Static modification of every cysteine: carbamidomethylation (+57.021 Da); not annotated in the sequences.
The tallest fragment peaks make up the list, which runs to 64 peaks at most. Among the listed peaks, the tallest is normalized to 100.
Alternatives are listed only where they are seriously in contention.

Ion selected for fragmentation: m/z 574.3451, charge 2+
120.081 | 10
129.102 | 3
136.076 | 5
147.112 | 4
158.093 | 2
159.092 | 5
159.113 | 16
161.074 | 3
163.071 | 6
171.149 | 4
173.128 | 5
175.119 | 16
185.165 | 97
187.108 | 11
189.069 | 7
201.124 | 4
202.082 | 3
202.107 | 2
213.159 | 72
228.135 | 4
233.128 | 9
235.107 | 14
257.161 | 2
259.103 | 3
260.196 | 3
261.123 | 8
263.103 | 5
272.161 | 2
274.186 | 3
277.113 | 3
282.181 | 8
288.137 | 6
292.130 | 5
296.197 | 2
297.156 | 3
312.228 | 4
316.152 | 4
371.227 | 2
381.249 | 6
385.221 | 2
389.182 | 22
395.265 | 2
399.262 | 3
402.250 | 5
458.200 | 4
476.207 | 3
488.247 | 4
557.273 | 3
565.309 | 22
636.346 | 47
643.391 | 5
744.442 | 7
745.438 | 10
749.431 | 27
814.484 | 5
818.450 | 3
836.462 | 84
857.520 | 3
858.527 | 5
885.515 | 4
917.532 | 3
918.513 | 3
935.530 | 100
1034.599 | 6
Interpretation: LVVSLAYQVR
Est. probability: 99%
Modified residues: none | Calculated monoisotopic mass: 1146.6761 Da | Error: -0.4 ppm | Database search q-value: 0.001 | Organism: Escherichia coli | Precursor neutral mass: 1146.676 Da | Residues the ladder does not order: none
Fragment annotation: y8 = 935.530, a2 = 185.165, y7 = 836.462, b2 = 213.159, y5 = 636.346, y6 = 749.431, y4 = 565.309, VS-CO internal = 159.113, y1 = 175.119, AY internal = 235.107, VS internal = 187.108, y9 = 1034.599, b4-H2O = 381.249, immonium Y = 136.076, SL-CO internal = 173.128, YQ internal = 292.130, y3 = 402.250, QV internal = 228.135, b3 = 312.228, SL internal = 201.124, b4 = 399.262, y7-H2O = 818.450, y2 = 274.186, VSLA internal = 371.227, y3-NH3 = 385.221, y1-NH3 = 158.093, SLA internal = 272.161, y2-NH3 = 257.161

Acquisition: The study's record names Escherichia coli and Saccharomyces cerevisiae. Conditions of this sample: material: recombinant Trx-Pol32 RBM (aa 248-264) fusion protein expressed in E. coli; treatment: in vitro kinase reaction with TAP-tagged Cdc7. Proteins were proteolysed with trypsin. MS instrument: Orbitrap Exploris 480 | fragmentation: HCD.